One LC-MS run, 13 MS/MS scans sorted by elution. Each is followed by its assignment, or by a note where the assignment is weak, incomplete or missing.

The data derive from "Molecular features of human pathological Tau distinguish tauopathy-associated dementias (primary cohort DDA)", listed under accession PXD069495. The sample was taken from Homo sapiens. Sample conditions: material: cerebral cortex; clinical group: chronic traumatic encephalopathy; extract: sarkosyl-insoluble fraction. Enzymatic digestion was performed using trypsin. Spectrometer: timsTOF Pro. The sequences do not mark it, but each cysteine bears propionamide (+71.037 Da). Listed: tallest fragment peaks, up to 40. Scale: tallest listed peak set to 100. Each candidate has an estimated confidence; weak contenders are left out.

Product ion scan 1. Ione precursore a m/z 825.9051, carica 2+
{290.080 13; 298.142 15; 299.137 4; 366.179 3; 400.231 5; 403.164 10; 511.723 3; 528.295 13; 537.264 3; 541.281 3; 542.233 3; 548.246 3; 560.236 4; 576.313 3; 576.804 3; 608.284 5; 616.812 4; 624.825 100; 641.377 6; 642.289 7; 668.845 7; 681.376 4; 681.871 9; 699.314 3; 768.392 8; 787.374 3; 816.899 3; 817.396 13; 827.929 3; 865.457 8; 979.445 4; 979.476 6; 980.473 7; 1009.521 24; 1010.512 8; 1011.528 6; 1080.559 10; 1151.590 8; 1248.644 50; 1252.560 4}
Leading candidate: DCLPAAGSSHLQQPR (almost certain)
Modifications: only the fixed ones
Chemical formula: C68H111N23O23S
Monoisotopic mass: 1649.7944 Da
Protein match: Inositol-trisphosphate 3-kinase A (ITPKA, P23677)
What each peak is:
400.231 y3
528.295 y4
641.377 y5
865.457 y7
1009.521 y9
1080.559 y10
1151.590 y11
1248.644 y12
624.825 y12^2
681.376 y13^2
768.392 y14^2
290.080 b2
403.164 b3
642.289 b6
699.314 b7
816.899 p-H2O^2
817.396 p-NH3^2

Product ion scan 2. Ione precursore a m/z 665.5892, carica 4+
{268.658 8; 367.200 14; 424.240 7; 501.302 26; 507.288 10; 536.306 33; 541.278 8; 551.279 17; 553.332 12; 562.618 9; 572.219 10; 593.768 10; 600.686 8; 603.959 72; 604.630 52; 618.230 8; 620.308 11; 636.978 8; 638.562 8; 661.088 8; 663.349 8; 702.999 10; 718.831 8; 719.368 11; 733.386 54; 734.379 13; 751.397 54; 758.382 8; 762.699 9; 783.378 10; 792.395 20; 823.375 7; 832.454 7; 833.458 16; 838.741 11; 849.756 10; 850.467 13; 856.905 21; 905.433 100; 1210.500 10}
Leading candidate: IPEPVQSVPEEESHRESEVPKEK (highly likely)
Modifications: none
Chemical formula: C114H183N31O42
Monoisotopic mass: 2658.3137 Da
Protein match: Ankyrin-2 (ANK2, Q01484)
What each peak is:
501.302 y4
663.349 y11^2
792.395 y13^2
856.905 y14^2
905.433 y15^2
603.959 y15^3
636.978 y16^3
536.306 b5
751.397 b7
850.467 b8
783.378 y13-H2O^2
733.386 b7-H2O
734.379 b7-NH3
832.454 b8-H2O
661.088 p-H2O^4
551.279 int PEPVQ
572.219 int PEEES

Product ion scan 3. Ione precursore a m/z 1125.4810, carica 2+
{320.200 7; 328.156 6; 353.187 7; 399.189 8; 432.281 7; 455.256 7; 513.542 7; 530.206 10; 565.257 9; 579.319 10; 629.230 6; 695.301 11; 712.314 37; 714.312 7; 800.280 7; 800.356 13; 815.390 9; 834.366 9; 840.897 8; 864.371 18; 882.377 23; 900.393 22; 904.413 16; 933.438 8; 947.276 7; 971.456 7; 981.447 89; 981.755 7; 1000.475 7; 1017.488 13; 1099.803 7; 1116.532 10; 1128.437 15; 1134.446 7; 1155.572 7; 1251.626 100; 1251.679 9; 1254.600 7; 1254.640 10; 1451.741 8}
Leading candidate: (ac)-ADVEDGEETCALASHSGSSGSK (about even)
What each peak is:
904.413 y10
1017.488 y11
328.156 b3
629.230 b6
1000.475 y11-NH3

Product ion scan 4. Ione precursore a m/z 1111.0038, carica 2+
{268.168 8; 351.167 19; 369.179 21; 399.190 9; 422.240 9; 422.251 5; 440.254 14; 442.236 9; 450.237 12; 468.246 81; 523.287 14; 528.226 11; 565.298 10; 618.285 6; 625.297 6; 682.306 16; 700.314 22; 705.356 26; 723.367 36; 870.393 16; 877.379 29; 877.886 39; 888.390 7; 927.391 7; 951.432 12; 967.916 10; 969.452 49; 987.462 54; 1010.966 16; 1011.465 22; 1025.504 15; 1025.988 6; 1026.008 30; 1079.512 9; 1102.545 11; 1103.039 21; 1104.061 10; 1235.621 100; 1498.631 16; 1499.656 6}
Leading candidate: EAPAVPSAPPSYEEATSGEGM(ox)K (highly likely)
Modifications: oxidation on M21
Chemical formula: C94H145N23O37S
Monoisotopic mass: 2219.9892 Da
Protein match: Protein lifeguard 2 (FAIM2, Q9BWQ8)
What each peak is:
351.167 y3
1498.631 y14
877.379 y17^2
1010.966 y20^2
369.179 b4
468.246 b5
565.298 b6
723.367 b8
450.237 b5-H2O
705.356 b8-H2O
523.287 int PAVPSA
877.886 y17^2+i
1011.465 y20^2+i

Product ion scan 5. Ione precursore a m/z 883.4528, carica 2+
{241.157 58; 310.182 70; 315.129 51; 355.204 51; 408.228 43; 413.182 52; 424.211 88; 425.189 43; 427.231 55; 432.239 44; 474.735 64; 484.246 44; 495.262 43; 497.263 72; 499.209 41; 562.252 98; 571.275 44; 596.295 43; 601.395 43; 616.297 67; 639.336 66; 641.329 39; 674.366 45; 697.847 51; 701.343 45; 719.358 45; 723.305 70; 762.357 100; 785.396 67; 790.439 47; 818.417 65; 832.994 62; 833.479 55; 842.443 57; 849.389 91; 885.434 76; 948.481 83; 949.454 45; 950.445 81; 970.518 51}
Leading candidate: VSSVSSSALVSSLHMM(ox)K (about even); else VSSVSSSALVSSLHM(ox)MK (less likely)
Protein match: Coatomer subunit gamma-2 (COPG2, Q9UBF2)
What each peak is, taking the likeliest candidate:
425.189 y3
562.252 y4
762.357 y6
849.389 y7
948.481 y8
474.735 y8^2
818.417 b9
785.396 y7-CH4SO
355.204 b4-H2O
616.297 b7-H2O

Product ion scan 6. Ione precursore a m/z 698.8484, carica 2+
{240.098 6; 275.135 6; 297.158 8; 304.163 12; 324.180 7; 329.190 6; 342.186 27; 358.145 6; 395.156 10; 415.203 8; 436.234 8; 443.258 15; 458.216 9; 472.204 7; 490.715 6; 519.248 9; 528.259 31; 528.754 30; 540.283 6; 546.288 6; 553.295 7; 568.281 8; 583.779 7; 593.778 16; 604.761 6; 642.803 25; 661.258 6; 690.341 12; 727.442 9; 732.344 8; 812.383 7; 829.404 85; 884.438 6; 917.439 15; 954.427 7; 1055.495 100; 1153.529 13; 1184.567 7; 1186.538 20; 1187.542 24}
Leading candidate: LPMPEPGELEER (almost certain)
Modifications: none
Chemical formula: C60H97N15O21S
Monoisotopic mass: 1395.6704 Da
Protein match: Formin-like protein 2 (FMNL2, Q96PY5)
What each peak is:
304.163 y2
546.288 y4
732.344 y6
829.404 y7
415.203 y7^2
1055.495 y9
528.259 y9^2
1186.538 y10
593.778 y10^2
342.186 b3
568.281 b5
812.383 y7-NH3
519.248 y9-H2O^2
324.180 b3-H2O
540.283 a5
690.341 p-NH3^2
358.145 int MPE
1187.542 y10+i

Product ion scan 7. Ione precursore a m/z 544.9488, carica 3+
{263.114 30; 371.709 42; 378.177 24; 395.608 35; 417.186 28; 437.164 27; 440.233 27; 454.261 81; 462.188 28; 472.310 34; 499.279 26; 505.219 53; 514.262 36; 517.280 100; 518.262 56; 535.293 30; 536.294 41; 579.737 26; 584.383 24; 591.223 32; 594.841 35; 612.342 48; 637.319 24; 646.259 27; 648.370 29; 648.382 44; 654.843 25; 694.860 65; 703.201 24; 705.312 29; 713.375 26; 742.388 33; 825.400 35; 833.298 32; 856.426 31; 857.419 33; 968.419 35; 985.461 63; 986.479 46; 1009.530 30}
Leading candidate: NIRDLEDEIQM(ox)LK (highly likely)
Modifications: oxidation on M11
Chemical formula: C68H117N19O25S
Monoisotopic mass: 1631.8189 Da
Protein match: ERC protein 2 (ERC2, O15083)
What each peak is:
535.293 y4
648.370 y5
612.342 b5
856.426 b7
985.461 b8
517.280 y4-H2O
518.262 y4-NH3
968.419 b8-NH3

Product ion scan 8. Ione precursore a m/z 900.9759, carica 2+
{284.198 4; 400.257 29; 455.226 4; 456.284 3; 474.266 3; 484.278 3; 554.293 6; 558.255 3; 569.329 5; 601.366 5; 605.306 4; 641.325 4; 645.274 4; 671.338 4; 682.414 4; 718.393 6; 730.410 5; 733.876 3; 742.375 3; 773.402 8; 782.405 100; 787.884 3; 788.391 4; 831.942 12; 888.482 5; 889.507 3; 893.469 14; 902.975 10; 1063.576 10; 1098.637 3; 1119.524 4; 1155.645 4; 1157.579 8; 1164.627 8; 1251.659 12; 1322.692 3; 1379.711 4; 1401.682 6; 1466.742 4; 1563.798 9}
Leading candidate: ILGLGDLGCNGM(ox)GIPVGK (highly likely)
Modifications: oxidation on M12
Chemical formula: C77H133N21O24S2
Monoisotopic mass: 1799.9274 Da
Protein match: NADP-dependent malic enzyme (ME1, P48163)
What each peak is:
400.257 y4
1119.524 y11
787.884 y16^2
284.198 b3
569.329 b6
682.414 b7
1401.682 b14
788.391 y16^2+i
Looks chimeric with: SLEEGEGPIAVIMTPTR (2+, m/z 900.47): y4 474.266, y5 605.306, b6 645.274, y6 718.393, y10 1098.637

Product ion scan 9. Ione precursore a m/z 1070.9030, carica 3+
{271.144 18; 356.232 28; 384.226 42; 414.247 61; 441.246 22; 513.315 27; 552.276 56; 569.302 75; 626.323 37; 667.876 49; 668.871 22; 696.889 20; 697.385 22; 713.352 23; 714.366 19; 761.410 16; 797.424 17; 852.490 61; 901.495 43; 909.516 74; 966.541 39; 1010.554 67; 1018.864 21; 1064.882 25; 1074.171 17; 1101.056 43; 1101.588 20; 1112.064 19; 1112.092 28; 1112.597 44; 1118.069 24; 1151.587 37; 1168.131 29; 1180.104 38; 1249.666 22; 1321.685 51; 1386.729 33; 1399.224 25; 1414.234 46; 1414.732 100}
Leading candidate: GVNIGGAGSYIYEKPLAEGPQVTGPIEVPAAR (highly likely)
Modifications: none
Chemical formula: C144H228N38O45
Monoisotopic mass: 3209.6721 Da
Protein match: Cysteine-rich protein 2 (CRIP2, P52943)
What each peak is:
414.247 y4
513.315 y5
852.490 y8
909.516 y9
1010.554 y10
667.876 y13^2
901.495 y18^2
1168.131 y22^2
1249.666 y23^2
1321.685 y25^2
1414.234 y28^2
1018.864 y30^3
271.144 b3
384.226 b4
441.246 b5
569.302 b7
626.323 b8
713.352 b9
1101.056 b22^2
1151.587 b23^2
1180.104 b24^2
1399.224 b28^2
552.276 b7-NH3
1064.882 p-H2O^3
1414.732 y28^2+i

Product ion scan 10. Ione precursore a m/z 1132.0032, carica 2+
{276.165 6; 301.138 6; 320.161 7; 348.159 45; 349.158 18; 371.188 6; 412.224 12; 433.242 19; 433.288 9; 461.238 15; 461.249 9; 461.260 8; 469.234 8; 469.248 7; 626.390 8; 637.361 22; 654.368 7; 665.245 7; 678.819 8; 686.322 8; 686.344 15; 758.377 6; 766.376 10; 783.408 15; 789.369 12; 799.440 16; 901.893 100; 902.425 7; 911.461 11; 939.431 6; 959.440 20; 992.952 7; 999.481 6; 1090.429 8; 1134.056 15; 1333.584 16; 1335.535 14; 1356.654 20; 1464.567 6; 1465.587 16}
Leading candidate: AEFIPQLESEDDTSYFDTR (highly likely)
Modifications: none
Chemical formula: C99H143N23O38
Monoisotopic mass: 2261.9964 Da
What each peak is:
276.165 y2
1335.535 y11
1464.567 y12
901.893 y15^2
348.159 b3
461.238 b4
686.344 b6
799.440 b7
911.461 b8-NH3
320.161 a3
433.242 a4

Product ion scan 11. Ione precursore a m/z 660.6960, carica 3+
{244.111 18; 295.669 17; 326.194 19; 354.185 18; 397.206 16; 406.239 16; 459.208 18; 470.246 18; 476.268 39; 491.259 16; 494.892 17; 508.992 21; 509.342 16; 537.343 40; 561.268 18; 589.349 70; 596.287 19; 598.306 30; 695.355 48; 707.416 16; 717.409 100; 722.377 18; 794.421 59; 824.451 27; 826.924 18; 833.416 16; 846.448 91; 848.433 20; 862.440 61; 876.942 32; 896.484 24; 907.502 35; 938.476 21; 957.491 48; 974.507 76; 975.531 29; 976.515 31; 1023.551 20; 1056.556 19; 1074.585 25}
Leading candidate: VLPNLPCVVQEGAIVMAR (highly likely)
Modifications: only the fixed ones
Chemical formula: C87H150N24O24S2
Monoisotopic mass: 1979.0696 Da
Protein match: Pyrroline-5-carboxylate reductase 3 (PYCR3, Q53H96)
What each peak is:
476.268 y4
589.349 y5
717.409 y7
846.448 y8
974.507 y9
722.377 y13^2
537.343 b5
907.502 b8
957.491 y9-NH3
1056.556 y10-NH3
826.924 y15-H2O^2
406.239 b4-H2O
509.342 a5
470.246 int PCVV
596.287 int PNLPC
598.306 int PCVVQ
695.355 int PNLPCV

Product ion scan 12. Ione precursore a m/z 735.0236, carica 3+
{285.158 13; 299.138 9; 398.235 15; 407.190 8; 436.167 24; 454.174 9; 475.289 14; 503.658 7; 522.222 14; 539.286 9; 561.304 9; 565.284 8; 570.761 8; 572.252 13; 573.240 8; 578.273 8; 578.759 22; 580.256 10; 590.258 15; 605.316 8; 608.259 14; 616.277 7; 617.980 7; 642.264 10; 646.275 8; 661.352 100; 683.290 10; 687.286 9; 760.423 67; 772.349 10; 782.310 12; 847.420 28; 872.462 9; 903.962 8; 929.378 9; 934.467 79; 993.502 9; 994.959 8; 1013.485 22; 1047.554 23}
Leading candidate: STSQGFCFNILCVGETGIGK (highly likely)
Modifications: only the fixed ones
Chemical formula: C95H151N25O31S2
Monoisotopic mass: 2202.0449 Da
Protein match: Septin-11 (SEPTIN11, Q9NVA2)
What each peak is:
475.289 y5
661.352 y7
760.423 y8
934.467 y9
1047.554 y10
608.259 b6
782.310 b7
929.378 b8
590.258 b6-H2O
436.167 int CFN

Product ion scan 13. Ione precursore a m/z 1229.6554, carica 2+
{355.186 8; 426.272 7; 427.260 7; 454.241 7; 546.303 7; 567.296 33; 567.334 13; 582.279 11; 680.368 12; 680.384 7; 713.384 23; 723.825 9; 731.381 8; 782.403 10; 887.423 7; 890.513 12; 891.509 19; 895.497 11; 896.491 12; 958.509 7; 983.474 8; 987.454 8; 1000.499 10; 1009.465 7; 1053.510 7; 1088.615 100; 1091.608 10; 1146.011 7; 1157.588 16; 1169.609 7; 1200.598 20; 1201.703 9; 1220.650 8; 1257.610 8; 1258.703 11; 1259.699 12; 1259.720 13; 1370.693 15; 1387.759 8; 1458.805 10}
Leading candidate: GNVLSLECIAEGLPTPIIYWAK (highly likely)
Modifications: only the fixed ones
Chemical formula: C114H180N26O32S
Monoisotopic mass: 2457.2978 Da
Protein match: Neuronal cell adhesion molecule (NRCAM, Q92823)
What each peak is:
567.296 y4
680.384 y5
890.513 y7
1088.615 y9
1201.703 y10
1258.703 y11
1387.759 y12
1458.805 y13
713.384 b7
887.423 b8
1000.499 b9
1200.598 b11
1257.610 b12
1370.693 b13
983.474 b9-NH3
1220.650 p-H2O^2
1259.699 y11+i